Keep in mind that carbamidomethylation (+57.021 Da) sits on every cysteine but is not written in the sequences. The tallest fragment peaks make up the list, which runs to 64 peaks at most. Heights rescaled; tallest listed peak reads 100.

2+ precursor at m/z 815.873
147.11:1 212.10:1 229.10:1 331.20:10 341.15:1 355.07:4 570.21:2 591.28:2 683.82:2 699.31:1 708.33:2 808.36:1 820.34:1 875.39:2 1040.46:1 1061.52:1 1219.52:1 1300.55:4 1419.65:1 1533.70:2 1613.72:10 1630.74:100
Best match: PNENDKLNDMEPSK
P(correct): 0.99
Mods: none
Matched intensity: 85%
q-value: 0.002
From protein: Vesicle-associated membrane protein-associated protein A (VAPA, Q9P0L0)
Protein's organism: Homo sapiens
Precursor neutral mass: 1629.731 Da
Peptide ends: one end was not made by the enzyme
Ions assigned: y(1) at 147.11; b(2) at 212.10; y(3) at 331.20; b(3) at 341.15; b(5) at 570.21; y(5) at 591.28; b(12)^2 at 699.31; y(7) at 820.34; b(9) at 1040.46; y(9) at 1061.52; b(11) at 1300.55; y(12) at 1419.65; y(13) at 1533.70; precursor at 1630.74

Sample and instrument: Taxonomy: Homo sapiens. Conditions of this sample: strain: HCT116; material: cells; treatment: DSP crosslinking; extract: immunoprecipitation, on-bead tryptic digest. Proteins were subjected to digestion with trypsin. MS instrument: Q Exactive Plus. Multiply charged fragments may be listed at their singly charged m/z, since the data were charge-deconvoluted.